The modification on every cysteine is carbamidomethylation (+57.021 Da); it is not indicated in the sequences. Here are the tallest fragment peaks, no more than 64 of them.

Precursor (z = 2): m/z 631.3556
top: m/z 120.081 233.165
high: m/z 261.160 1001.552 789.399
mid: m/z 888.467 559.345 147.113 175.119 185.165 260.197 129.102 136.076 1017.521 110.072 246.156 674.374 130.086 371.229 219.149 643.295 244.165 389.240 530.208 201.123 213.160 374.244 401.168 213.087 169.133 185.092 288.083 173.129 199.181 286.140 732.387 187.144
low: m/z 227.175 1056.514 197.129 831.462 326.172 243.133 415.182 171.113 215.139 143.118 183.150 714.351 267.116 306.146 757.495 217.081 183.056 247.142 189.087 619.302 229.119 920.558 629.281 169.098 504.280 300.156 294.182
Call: FILVDDGLELK (99%)
Modified residues: none | Molecular formula: C59H96N12O18 | Precursor error: +0.1 ppm | Explained intensity: 70% | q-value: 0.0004 | Residues the ladder does not order: F1-I2, G7-L8
Fragment ions:
m/z 147.11: y(1)
m/z 260.20: y(2)
m/z 389.24: y(3)
m/z 559.35: y(5)
m/z 674.37: y(6)
m/z 789.40: y(7)
m/z 888.47: y(8)
m/z 1001.55: y(9)
m/z 261.16: b(2)
m/z 374.24: b(3)
m/z 129.10: y(1)-H2O
m/z 130.09: y(1)-NH3
m/z 371.23: y(3)-H2O
m/z 233.17: a(2)
m/z 143.12: int. GL-CO
m/z 171.11: int. GL
m/z 185.17: int. LV-CO
m/z 199.18: int. IL-CO
m/z 213.16: int. LV
m/z 215.14: int. LE-CO
m/z 227.18: int. IL
m/z 243.13: int. LE
m/z 286.14: int. DGL
m/z 288.08: int. DDG
m/z 300.16: int. GLE
m/z 401.17: int. DDGL
m/z 415.18: int. DGLE
m/z 120.08: immonium F

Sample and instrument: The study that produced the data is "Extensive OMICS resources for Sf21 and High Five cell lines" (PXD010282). Species in the dataset: Spodoptera frugiperda and Trichoplusia ni. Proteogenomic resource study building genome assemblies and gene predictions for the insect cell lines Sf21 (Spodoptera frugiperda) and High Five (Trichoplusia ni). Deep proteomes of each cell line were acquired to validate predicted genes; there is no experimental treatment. Sample conditions: strain: Sf21; material: cells; extract: tryptic peptides, high pH reversed-phase prefractionated; method: MaxQuant Andromeda peak list, HCD FTMS. Protein cleavage by trypsin. Multiply charged fragments may be listed at their singly charged m/z, since the data were charge-deconvoluted.